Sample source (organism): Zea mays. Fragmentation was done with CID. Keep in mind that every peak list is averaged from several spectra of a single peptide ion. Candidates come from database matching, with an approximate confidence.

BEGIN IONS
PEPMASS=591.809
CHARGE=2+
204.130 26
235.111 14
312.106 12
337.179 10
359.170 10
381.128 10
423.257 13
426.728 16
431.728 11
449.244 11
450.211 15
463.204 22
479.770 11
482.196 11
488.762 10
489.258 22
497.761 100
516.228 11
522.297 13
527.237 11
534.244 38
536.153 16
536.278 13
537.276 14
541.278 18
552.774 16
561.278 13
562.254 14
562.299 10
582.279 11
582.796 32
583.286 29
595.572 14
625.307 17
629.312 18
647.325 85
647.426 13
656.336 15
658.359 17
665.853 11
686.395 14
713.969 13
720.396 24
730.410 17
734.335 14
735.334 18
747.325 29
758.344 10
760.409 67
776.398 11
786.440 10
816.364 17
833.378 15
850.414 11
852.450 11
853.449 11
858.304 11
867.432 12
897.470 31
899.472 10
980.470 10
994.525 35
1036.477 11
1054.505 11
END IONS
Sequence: TSPHLLASGDGK
Conf.: secure, 99%
Elemental formula: C50H83N15O18
Monoisotopic mass: 1181.6041 Da
Order taken from the database: S8-D10
Explained peaks: 204.130 y2+, 235.111 internal PH, 449.244 y9++, 463.204 y5+, 488.762 y10-H2O++, 489.258 y10-NH3++, 497.761 y10++, 516.228 y6-H2O+, 534.244 y6+, 536.278 b5+, 541.278 y11++, 582.796 precursor-H2O++, 583.286 precursor-NH3++, 629.312 y7-H2O+, 647.325 y7+, 720.396 b7+, 760.409 y8+, 897.470 y9+, 994.525 y10+, 1036.477 b11+